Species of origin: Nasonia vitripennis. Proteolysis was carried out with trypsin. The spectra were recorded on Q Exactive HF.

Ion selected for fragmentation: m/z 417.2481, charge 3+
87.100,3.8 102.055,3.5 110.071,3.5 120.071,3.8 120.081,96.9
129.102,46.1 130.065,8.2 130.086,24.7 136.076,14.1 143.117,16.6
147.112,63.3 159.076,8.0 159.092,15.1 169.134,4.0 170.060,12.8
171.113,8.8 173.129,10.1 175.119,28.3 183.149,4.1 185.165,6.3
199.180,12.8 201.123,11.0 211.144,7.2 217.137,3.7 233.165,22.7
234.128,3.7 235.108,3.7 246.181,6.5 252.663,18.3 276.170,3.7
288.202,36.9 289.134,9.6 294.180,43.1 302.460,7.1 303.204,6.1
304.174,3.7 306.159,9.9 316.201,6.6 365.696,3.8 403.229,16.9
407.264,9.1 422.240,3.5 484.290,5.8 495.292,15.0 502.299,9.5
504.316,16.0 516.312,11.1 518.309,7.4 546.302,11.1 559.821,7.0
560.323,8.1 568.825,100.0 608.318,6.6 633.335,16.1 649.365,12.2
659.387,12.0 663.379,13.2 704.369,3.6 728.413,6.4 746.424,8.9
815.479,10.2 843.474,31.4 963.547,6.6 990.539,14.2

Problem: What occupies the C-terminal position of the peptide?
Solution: Lysine, symbol K.

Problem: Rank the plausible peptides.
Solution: LFRLESPLFK
Confidence in the match: 0.99

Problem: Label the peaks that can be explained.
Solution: 102.055 imm E, 120.081 imm F, 129.102 y1-H2O, 130.086 y1-NH3, 147.112 y1, 183.149 internal-PL-CO, 211.144 internal-PL, 233.165 a2, 252.663 y4²⁺, 276.170 y2-H2O, 294.180 y2, 304.174 internal-FR, 407.264 y3, 422.240 b7²⁺, 495.292 y8²⁺, 504.316 y4, 546.302 internal-FRLE, 559.821 y9-H2O²⁺, 560.323 y9-H2O²⁺ 13C, 568.825 y9²⁺, 659.387 b5, 728.413 b6-H2O, 746.424 b6, 815.479 a7, 843.474 b7

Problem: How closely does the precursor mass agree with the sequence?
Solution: The deviation from the calculated m/z of 417.2483 is -0.5 ppm.

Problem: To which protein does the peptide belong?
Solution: Bee-milk protein (100113779, A0A7M7QCY3), residues 211 to 220.

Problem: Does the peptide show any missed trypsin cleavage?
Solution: 1 missed, following R3.